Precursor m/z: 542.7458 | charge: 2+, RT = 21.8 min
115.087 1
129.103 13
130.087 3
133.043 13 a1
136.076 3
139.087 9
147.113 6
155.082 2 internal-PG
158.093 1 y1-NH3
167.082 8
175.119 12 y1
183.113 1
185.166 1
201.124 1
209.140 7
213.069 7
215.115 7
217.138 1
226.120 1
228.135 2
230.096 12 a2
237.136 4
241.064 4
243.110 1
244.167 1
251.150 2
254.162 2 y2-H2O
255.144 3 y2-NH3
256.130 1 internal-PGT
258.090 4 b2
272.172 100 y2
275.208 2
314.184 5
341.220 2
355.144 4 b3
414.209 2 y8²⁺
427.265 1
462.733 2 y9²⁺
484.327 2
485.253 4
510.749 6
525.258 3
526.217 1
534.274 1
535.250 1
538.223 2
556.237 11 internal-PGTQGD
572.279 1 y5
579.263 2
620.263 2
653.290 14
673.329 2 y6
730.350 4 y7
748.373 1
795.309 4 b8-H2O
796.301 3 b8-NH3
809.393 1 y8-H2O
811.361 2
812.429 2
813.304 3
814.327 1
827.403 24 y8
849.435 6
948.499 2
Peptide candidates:
1. C(cam)PPGTQGDPR: 0.99
Mods: carbamidomethylation on C1 | Precursor error: +0.3 ppm | Intensity explained: 58% | Bond coverage: 7 of 9 | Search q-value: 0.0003 | Source protein: Dumpy (692894, A0A8R2QU45) | Protein's organism: Bombyx mori | Measured neutral mass: 1083.477 Da

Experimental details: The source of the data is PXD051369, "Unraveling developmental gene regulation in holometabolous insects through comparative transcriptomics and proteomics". The sample originates from Bombyx mori. Experimental condition: material: whole animal; time: pupa, day 3 post-pupation; stage: pupa. Enzymatic digestion was performed using trypsin. The measurements used Orbitrap Exploris 480 as the mass spectrometer and HCD for fragmentation.